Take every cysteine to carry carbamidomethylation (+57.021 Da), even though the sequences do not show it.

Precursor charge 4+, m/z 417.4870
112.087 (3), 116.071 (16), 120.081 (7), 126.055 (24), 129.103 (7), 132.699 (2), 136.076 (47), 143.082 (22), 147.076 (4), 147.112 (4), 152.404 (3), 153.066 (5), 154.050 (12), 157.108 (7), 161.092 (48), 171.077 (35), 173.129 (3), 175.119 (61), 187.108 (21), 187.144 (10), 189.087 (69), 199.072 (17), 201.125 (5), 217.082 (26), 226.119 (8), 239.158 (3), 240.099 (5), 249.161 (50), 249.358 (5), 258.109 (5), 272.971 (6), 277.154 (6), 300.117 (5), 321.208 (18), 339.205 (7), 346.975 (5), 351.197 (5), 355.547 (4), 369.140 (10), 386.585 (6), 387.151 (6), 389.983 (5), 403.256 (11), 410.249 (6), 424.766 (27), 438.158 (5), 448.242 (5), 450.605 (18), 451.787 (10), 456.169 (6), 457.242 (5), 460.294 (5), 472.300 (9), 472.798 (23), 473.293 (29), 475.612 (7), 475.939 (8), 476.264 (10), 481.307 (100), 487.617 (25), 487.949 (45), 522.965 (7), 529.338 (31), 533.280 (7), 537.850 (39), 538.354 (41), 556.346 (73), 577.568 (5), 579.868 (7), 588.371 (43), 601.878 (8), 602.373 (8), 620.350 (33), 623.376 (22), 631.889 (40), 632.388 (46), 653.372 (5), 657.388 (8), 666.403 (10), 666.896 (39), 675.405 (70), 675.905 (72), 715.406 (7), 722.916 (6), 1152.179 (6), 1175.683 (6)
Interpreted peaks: y1+ +R (175.12), y6++ (424.77), y7++ +L (481.31), y7+++ (321.21), y8++ +I (537.85), y9++ +T (588.37), y10++ +S (631.89), y11++ +S (675.41), y11+++ (450.61), b2+ +TS (189.09), y1-H2O+ (157.11), y7-NH3++ (472.80), y8-NH3++ (529.34), y10-NH3++ (623.38), y11-H2O++ (666.40), y11-NH3++ (666.90), b2-H2O+ (171.08), b3-H2O+ (300.12), b4-H2O+ (387.15), a2+ (161.09), internal SE-H2O (199.07), internal SE (217.08), imm R-NH3 (112.09), imm Y (136.08), y8++ isotope (538.35), y10++ isotope (632.39), y11++ isotope (675.91)
Matches:
1. TSESSTILVVRYRR [99%]
Modified residues: none
Formula: C71H123N23O23
Mass error: +1.6 ppm

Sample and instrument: The sample analysed here came from Homo sapiens. The digestion used trypsin. Fragmentation mode: HCD.